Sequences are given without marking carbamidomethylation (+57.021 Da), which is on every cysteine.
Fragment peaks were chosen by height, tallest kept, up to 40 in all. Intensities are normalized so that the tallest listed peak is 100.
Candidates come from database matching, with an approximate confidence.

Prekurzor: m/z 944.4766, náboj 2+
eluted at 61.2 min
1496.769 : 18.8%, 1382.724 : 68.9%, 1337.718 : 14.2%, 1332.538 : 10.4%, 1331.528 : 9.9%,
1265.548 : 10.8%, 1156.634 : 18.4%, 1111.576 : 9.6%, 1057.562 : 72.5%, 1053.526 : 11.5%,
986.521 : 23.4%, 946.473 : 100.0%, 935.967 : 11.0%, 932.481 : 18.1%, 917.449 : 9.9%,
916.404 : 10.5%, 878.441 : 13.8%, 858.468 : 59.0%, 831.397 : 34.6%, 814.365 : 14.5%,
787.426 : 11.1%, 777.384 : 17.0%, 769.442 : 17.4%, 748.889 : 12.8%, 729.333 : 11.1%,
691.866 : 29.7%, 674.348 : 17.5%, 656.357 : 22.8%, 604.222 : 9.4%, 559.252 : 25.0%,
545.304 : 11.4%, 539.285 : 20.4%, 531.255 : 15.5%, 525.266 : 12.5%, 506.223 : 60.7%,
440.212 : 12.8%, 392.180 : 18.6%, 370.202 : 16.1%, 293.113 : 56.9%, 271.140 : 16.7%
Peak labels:
1057.562: y10
1382.724: y13
506.223: b4
858.468: y8
293.113: b2
831.397: b7
691.866: y13²⁺
986.521: y9
1496.769: y14
392.180: b3
1156.634: y11
674.348: y6
271.140: int AQA
814.365: b7-NH3
748.889: y14²⁺
440.212: int EVNP
525.266: int PEVAQ
545.304: y5
787.426: y7
935.967: prec-NH3²⁺
Leading candidate: YEVNPEVAQALEEAGLR - almost certain, 99%
Modifications: none
Elemental formula: C82H130N22O29
Mass error: +0.7 ppm
Intensity explained: 61%

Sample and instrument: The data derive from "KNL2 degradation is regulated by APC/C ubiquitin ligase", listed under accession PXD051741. Sample from Arabidopsis thaliana. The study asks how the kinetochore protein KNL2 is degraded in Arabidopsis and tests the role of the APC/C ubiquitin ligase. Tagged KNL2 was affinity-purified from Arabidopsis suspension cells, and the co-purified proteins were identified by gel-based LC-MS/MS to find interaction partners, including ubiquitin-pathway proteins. GS-tagged KNL2 was affinity-purified on IgG magnetic beads from PSB-D cell extracts, separated by SDS-PAGE, and the gel lanes were sliced and digested in-gel with trypsin. Peptides were run on a C18 nanoLC coupled to a maXis plus UHR-QTOF with DDA and CID. The protease here was trypsin. The data come from maXis.